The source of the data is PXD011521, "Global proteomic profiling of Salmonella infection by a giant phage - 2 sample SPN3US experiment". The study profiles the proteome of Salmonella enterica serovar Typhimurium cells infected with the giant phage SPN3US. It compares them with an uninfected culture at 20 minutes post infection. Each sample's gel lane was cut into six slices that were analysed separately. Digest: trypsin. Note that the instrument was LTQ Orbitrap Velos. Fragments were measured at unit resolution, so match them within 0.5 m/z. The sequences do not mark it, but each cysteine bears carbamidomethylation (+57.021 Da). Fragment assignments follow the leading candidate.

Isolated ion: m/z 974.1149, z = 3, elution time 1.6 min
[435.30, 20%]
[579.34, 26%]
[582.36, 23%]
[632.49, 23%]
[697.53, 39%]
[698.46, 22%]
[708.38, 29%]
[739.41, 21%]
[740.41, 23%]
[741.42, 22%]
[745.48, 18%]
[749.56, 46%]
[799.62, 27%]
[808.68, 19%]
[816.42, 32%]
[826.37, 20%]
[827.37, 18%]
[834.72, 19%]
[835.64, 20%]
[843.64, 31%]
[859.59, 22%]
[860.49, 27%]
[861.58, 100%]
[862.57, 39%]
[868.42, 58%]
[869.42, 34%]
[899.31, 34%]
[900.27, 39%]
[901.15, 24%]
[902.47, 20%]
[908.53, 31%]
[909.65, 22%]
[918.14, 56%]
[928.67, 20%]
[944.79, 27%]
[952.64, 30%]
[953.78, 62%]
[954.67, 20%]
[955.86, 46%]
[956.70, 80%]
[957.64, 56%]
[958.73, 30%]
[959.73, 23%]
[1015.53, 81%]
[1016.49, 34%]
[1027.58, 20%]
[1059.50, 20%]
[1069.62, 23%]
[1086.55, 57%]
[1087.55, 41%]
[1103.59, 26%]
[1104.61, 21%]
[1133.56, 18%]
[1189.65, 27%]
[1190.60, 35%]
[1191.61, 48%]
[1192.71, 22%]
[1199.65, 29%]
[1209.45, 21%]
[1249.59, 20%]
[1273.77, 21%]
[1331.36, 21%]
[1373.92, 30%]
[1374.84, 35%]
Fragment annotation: 579.34 y5 | 708.38 y6 | 868.42 y7 | 1015.53 y8 | 1086.55 y9 | 1199.65 y10 | 1209.45 b11 | 697.53 b13++ | 861.58 b16++ | 918.14 b17++ | 953.78 b18++ | 1273.77 b23++ | 1373.92 b25++ | 944.79 b18-H2O++ | 869.42 y7 isotope | 1016.49 y8 isotope | 1087.55 y9 isotope
Peptide matches:
- EGEGYTTDENLLASQLLAFCEGM[Oxidation]LSR (0.90)
PTMs: oxidation on M23
Elemental formula: C123H194N32O46S2
Calculated monoisotopic mass: 2919.3266 Da